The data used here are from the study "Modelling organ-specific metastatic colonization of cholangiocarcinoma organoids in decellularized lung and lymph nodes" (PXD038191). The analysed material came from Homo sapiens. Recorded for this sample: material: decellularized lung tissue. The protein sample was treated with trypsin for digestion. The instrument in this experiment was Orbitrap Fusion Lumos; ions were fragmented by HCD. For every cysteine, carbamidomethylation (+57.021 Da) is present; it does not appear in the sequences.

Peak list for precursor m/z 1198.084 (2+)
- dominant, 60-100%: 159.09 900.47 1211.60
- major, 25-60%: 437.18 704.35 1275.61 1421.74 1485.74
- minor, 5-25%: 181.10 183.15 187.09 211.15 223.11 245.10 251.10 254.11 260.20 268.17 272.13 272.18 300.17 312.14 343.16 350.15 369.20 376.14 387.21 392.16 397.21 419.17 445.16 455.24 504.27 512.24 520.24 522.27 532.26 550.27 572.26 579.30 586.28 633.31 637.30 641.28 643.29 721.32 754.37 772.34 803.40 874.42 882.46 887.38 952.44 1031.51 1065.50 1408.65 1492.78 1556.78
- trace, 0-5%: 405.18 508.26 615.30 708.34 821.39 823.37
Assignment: SYWLSTTAPLPM[Oxidation]MPVAEDEIK
Confidence in the match: uncertain, 55%
Competing matches: SYWLSTTAPLP[Oxidation]MMPVAEDEIK - uncertain, 40%
These differ only in where the modification sits.
Protein's organism: Homo sapiens
Assigned peaks (best match):
159.09,immonium W
183.15,PL-CO internal
211.15,PL internal
223.11,a(2)
245.10,PM[Oxidation] internal
251.10,b(2)
260.20,y(2)
268.17,PVA internal
272.18,WL-CO internal
300.17,WL internal
350.15,YW internal
369.20,WLS-H2O internal
376.14,PM[Oxidation]M internal
387.21,WLS internal
397.21,PVAE internal
419.17,b(3)-H2O
437.18,b(3)
445.16,AEDE internal
455.24,PLPM[Oxidation] internal
504.27,y(4)
512.24,PVAED internal
522.27,a(4)
532.26,b(4)-H2O
550.27,b(4)
572.26,PM[Oxidation]MPV internal
586.28,PLPM[Oxidation]M internal
615.30,y(5)-H2O
633.31,y(5)
637.30,b(5)
641.28,PVAEDE internal
704.35,y(6)
821.39,b(7)-H2O
882.46,y(8)-H2O
900.47,y(8)
1031.51,y(9)
1211.60,y(11)-CH4SO
1275.61,y(11)
1421.74,y(13)-CH4SO
1485.74,y(13)
1492.78,y(14)-CH4SO
1556.78,y(14)